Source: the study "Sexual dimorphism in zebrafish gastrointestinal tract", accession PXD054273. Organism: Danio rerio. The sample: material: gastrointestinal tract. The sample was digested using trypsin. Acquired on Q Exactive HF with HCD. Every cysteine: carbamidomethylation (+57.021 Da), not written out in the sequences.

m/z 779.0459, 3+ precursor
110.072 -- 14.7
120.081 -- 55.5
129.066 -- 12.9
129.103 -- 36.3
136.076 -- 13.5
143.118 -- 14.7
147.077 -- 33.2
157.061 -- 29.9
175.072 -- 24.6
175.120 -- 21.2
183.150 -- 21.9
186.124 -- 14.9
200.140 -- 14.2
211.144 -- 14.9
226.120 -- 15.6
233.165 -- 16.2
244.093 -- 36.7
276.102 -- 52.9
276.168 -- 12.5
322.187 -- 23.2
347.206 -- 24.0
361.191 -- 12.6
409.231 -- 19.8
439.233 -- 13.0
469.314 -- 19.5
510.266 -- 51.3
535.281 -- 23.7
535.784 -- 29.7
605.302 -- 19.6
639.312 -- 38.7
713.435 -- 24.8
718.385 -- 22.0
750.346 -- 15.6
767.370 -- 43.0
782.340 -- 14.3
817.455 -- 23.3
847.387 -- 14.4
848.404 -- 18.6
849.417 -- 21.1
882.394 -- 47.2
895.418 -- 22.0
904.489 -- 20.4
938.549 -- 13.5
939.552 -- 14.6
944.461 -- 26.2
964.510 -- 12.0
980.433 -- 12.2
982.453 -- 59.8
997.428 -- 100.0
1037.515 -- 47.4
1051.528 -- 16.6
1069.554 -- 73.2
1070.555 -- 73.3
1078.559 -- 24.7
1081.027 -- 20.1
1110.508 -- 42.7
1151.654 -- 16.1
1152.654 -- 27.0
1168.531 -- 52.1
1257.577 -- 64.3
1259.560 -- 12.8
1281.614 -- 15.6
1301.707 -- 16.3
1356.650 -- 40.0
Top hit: SSSPLEQHLVFLDDQEYATR, near certain, 99%
Modified residues: none; Formula: C102H155N27O36; Precursor mass error: +1.3 ppm; Intensity explained: 47%; Cleavages seen: 13 of 19; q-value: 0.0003; From protein: Collagen alpha-6(VI) chain isoform X1 (LOC100535278, A0AC58H351); Position in protein: 2514-2533; Protein's organism: Danio rerio; Termini: one end was not made by the enzyme; Order not fixed by the main ion series: P4-L9
Peak labels:
mz,ion
175.120,y1
276.168,y2
347.206,y3
510.266,y4
639.312,y5
767.370,y6
882.394,y7
997.428,y8
1110.508,y9
1257.577,y10
1356.650,y11
1037.515,y17²⁺
175.072,b2
1078.559,b10
750.346,y6-NH3
157.061,b2-H2O
244.093,b3-H2O
147.077,a2
183.150,PL-CO internal
211.144,PL internal
605.302,PLEQH internal
110.072,imm. H
120.081,imm. F
136.076,imm. Y